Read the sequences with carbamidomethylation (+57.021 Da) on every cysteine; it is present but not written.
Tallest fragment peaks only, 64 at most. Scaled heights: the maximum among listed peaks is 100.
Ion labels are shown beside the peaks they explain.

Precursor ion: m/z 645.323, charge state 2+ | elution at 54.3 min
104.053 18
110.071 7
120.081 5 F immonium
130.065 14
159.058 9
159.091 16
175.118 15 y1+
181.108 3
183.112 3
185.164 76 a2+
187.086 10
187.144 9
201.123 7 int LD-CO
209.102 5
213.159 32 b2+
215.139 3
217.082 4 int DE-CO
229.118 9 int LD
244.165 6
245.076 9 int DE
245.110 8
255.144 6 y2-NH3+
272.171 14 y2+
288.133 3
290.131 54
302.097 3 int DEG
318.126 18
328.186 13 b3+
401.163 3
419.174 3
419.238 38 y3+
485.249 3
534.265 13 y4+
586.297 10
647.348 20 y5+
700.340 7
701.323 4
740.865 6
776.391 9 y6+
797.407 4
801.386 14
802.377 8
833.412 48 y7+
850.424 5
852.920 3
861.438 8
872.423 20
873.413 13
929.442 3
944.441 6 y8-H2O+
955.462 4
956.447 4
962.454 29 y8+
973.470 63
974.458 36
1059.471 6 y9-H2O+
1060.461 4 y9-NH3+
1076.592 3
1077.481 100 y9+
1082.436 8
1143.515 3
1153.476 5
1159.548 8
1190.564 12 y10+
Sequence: VLDEGELDFPR, firm, 99%
Modifications: none | Formula: C57H88N14O20 | Intensity explained: 52% | Bonds covered: 10 of 10 | Residues the ladder does not order: none

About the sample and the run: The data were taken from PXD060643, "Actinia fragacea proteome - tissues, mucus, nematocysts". The analysed material came from Actinia fragacea. Conditions of this sample: material: nematocysts; extract: SDT buffer protein extract, trypsin digest. The protease used was trypsin. For these measurements the instrument was Q Exactive HF.